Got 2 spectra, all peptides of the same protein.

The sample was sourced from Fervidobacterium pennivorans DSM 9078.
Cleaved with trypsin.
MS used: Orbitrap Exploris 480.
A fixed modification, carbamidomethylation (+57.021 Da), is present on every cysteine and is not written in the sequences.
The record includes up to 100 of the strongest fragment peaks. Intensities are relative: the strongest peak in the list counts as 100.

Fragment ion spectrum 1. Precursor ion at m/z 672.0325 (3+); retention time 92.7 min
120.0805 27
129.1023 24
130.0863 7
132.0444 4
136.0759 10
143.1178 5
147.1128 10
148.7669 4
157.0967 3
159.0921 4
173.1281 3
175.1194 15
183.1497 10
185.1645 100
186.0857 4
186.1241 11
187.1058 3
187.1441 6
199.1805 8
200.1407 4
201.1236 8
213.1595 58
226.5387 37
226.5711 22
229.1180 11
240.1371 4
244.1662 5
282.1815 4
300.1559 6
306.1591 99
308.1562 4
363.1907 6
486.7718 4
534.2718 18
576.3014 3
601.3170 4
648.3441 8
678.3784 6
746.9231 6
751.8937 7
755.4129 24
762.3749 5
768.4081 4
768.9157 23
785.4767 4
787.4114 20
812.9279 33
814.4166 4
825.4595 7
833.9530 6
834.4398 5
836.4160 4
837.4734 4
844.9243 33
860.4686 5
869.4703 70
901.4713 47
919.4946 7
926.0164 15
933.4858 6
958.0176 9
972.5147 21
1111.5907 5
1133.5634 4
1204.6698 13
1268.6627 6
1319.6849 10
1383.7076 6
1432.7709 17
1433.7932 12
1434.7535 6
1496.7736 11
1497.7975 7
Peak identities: 175.1194 (y1 +R); 306.1591 (y2 +M); 534.2718 (y4 +LD); 762.3749 (y6 +LD); 972.5147 (y8 +PI); 486.7718 (y8++); 678.3784 (y11++ +NLR); 751.8937 (y12++ +M(ox)); 787.4114 (y13++ +A); 844.9243 (y14++ +D); 901.4713 (y15++ +L); 601.3170 (y15+++); 958.0176 (y16++ +L); 213.1595 (b2 +VL); 1111.5907 (y9-NH3); 755.4129 (y13-CH4SO++); 812.9279 (y14-CH4SO++); 836.4160 (y14-NH3++); 869.4703 (y15-CH4SO++); 926.0164 (y16-CH4SO++); 185.1645 (a2); 201.1236 (int(LD-CO)); 229.1180 (int(LD)); 300.1559 (int(LDA))
Top hit: VLLDAM(ox)NLRPILDLDMR
Probability: 0.99
Runners-up: none in contention

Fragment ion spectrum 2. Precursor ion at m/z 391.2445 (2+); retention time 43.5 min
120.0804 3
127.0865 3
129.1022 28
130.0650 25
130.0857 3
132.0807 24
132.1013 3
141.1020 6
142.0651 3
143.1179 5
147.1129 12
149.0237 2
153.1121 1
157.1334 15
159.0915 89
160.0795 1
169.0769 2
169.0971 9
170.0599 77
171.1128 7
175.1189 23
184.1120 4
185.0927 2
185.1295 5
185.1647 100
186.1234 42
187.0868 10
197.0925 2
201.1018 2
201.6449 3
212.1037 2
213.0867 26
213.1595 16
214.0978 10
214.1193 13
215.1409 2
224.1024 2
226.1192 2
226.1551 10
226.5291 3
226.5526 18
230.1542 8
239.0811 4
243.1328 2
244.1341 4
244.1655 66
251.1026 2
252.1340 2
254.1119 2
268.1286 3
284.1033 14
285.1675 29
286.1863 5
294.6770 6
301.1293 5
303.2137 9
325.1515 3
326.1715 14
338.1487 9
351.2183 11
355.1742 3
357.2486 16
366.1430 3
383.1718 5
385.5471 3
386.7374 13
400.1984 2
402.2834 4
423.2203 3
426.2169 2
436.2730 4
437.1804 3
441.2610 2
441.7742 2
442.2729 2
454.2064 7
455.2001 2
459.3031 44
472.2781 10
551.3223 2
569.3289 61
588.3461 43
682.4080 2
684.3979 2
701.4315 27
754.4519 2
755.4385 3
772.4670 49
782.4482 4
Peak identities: 147.1129 (y1 +K); 244.1655 (y2 +P); 357.2486 (y3 +L); 472.2781 (y4 +D); 569.3289 (y5 +P); 285.1675 (y5++); 682.4080 (y6 +I); 213.1595 (b2 +VI); 129.1022 (y1-H2O); 130.0857 (y1-NH3); 226.1551 (y2-H2O); 551.3223 (y5-H2O); 185.1647 (a2); 326.1715 (int(IPD)); 423.2203 (int(PDLP))
Top hit: VIPDLPK
Probability: 0.99
Runners-up: none in contention
Looks chimeric with: WNVALEGVKR [z=3] - 175.1189 (y1); 301.1293 (b2); 303.2137 (y2); 400.1984 (b3); 402.2834 (y3); 459.3031 (y4); 588.3461 (y5); 701.4315 (y6); 772.4670 (y7)

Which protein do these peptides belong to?
Nicotinate-nucleotide--dimethylbenzimidazole phosphoribosyltransferase (cobT, H9UE14).

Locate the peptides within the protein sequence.
VIPDLPK (45-51), VLLDAMNLRPILDLDMR (292-308).

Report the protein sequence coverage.
Of the 347 residues in the protein, the peptides cover 24, or 7%.